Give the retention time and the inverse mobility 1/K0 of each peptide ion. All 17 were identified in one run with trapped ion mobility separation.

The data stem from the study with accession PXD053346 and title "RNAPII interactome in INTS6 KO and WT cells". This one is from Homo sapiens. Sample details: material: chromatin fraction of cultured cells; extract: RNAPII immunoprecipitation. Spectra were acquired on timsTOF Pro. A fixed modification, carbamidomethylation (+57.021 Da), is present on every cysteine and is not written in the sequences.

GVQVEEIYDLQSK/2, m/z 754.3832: 26.6 min, 1/K0 0.994
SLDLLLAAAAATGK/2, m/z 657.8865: 40.0 min, 1/K0 1.001
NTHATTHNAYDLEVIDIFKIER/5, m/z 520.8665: 32.6 min, 1/K0 0.852
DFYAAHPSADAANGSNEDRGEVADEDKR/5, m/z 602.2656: 13.2 min, 1/K0 0.890
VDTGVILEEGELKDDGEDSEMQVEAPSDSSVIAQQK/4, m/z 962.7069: 29.8 min, 1/K0 1.078
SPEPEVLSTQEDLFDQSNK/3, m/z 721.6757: 29.4 min, 1/K0 0.925
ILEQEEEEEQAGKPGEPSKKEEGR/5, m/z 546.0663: 10.3 min, 1/K0 0.814
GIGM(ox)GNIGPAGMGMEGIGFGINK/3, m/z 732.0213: 35.3 min, 1/K0 0.959
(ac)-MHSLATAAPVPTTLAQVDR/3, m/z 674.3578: 32.4 min, 1/K0 0.993
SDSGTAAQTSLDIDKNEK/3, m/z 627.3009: 13.3 min, 1/K0 0.876
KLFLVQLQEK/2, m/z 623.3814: 25.3 min, 1/K0 0.933
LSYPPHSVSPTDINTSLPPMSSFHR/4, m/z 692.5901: 28.5 min, 1/K0 0.875
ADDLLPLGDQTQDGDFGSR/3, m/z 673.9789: 30.3 min, 1/K0 0.854
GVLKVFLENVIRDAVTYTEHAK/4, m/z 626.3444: 42.8 min, 1/K0 0.866
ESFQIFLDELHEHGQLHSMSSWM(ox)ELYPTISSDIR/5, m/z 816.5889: 41.7 min, 1/K0 1.019
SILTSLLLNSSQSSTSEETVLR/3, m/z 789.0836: 41.7 min, 1/K0 0.913
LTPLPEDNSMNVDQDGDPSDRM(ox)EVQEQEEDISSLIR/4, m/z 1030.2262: 34.1 min, 1/K0 0.985